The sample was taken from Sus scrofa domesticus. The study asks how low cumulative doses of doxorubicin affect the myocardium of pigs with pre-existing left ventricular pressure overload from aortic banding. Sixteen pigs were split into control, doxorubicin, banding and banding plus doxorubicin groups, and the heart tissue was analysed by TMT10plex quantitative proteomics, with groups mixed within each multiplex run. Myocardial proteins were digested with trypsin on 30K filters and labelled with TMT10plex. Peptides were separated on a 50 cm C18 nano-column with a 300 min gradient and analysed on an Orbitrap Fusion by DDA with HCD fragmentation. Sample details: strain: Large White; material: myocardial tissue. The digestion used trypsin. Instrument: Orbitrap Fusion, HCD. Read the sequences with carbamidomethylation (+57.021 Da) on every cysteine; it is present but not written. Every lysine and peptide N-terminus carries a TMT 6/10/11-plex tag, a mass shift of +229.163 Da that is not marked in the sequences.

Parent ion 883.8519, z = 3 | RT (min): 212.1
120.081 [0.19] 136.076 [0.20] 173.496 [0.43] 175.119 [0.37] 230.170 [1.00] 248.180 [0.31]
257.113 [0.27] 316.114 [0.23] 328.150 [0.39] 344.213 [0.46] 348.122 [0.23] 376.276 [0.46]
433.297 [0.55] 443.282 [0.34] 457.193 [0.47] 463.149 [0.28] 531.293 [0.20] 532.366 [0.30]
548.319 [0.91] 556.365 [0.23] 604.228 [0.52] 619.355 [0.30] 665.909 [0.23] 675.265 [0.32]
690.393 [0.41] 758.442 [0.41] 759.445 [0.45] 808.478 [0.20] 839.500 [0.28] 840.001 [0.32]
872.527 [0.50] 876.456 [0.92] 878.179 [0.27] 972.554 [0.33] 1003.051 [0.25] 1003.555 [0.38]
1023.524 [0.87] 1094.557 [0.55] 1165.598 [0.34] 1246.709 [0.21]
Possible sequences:
#1 NVLSLTDKGEVFNELVGK 99%
Chemical formula: C111[13C]12H204N25[15N]3O35
Calculated mass: 2648.5358 Da
Share of listed intensity explained: 36%
Bond coverage: 9 of 17
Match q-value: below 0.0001
Precursor neutral mass: 2648.534 Da
Stretches of unproven order: S4-D7, K8-E10, V11-E14
Explained peaks: 376.276 y1 +K | 433.297 y2 +G | 532.366 y3 +V | 839.500 y11++ | 344.213 b1 +N | 443.282 b2 +V | 556.365 b3 +L | 972.554 b7 | 758.442 b10++ +KGE | 1003.051 b14++ | 878.179 precursor-NH3+++ | 120.081 Imm-F | 230.170 tag ion | 840.001 y11++ M+1 | 1003.555 b14++ M+1